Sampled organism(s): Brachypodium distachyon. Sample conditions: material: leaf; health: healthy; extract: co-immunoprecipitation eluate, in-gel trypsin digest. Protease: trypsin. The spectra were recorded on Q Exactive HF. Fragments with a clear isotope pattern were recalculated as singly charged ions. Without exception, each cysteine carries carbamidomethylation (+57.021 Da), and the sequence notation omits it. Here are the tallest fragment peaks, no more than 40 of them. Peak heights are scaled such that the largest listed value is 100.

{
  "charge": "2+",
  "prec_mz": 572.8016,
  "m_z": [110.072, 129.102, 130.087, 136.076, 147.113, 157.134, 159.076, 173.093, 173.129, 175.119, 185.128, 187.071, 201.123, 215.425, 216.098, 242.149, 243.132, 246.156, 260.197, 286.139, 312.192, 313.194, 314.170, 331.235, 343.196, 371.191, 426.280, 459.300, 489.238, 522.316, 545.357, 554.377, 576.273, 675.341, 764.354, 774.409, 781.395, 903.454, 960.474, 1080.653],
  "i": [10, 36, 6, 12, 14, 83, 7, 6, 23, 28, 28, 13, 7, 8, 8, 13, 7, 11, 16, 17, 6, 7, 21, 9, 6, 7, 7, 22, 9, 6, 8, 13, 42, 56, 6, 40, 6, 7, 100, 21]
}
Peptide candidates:
- AIGEVVSNEAR | 99%
Modifications: none
Theoretical neutral mass: 1143.5884 Da
Intensity explained: 62%
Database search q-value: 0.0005
From protein: Fibronectin type III-like domain-containing protein (LOC100820868, A0A0Q3EAL0)
Position in protein: 140-150
Observed mass: 1143.589 Da
Ion assignments:
175.119  y(1)
246.156  y(2)
489.238  y(4)
576.273  y(5)
675.341  y(6)
774.409  y(7)
903.454  y(8)
960.474  y(9)
185.128  b(2)
242.149  b(3)
371.191  b(4)
157.134  a(2)
343.196  a(4)
159.076  internal GE-CO
187.071  internal GE
286.139  internal GEV